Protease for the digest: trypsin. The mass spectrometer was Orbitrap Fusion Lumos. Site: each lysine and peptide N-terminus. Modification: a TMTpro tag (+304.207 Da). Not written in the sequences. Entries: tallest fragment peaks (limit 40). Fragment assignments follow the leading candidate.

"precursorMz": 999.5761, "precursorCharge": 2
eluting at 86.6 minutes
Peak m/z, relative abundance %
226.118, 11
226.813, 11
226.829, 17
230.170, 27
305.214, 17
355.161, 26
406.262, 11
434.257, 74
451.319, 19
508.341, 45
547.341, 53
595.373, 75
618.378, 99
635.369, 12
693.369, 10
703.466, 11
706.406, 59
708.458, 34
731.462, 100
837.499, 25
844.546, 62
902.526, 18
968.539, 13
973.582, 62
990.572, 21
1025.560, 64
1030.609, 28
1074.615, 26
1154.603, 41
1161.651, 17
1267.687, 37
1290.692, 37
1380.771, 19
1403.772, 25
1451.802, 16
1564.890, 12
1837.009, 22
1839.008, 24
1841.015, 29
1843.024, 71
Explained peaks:
  305.214 intact tag
  406.262 a1
  434.257 b1
  451.319 y1
  508.341 y2
  547.341 b2
  595.373 y3
  618.378 b3
  703.466 a4
  708.458 y4
  731.462 b4
  837.499 y5
  844.546 b5
  968.539 y6
  973.582 b6
  990.572 precursor-H2O++
  1025.560 y7
  1030.609 b7
  1154.603 y8
  1161.651 b8
  1267.687 y9
  1290.692 b9
  1380.771 y10
  1403.772 b10
  1451.802 y11
  1564.890 y12
Sequence: ELALLEGMEISGK, 0.99
Formula: C76[13C]14H154N16[15N]4O27S | Mass error: +0.6 ppm | Matched intensity: 74% | Measured neutral mass: 1997.138 Da